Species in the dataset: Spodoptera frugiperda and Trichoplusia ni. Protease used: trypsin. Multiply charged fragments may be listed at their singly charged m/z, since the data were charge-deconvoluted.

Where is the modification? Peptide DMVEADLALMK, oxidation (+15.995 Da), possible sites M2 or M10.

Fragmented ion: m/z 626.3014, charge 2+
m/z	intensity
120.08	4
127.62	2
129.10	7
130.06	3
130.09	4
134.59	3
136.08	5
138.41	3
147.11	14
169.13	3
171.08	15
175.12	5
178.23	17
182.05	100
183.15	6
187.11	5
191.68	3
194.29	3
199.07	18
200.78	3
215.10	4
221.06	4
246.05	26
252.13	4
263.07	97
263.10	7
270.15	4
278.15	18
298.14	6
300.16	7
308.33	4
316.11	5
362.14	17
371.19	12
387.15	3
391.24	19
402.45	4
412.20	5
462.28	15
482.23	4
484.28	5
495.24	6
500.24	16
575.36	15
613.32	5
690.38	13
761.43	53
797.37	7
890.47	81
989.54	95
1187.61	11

The modification must be on M2, not on M10, to fit b2 at 263.07, y8 at 890.47 and y9 at 989.54. Localized to M2: DM[Oxidation]VEADLALMK.

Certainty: near certain, 99%
Fragment annotation:
ion	m/z
y1	147.11
y2	278.15
y3	391.24
y4	462.28
y5	575.36
y6	690.38
y7	761.43
y8	890.47
y9	989.54
b2	263.07
b3	362.14
y1-H2O	129.10
y1-NH3	130.09
b2-CH4SO	199.07
b3-CH4SO	298.14
b8-CH4SO	797.37
internal-VEA	300.16
internal-EAD	316.11
internal-ADLA	371.19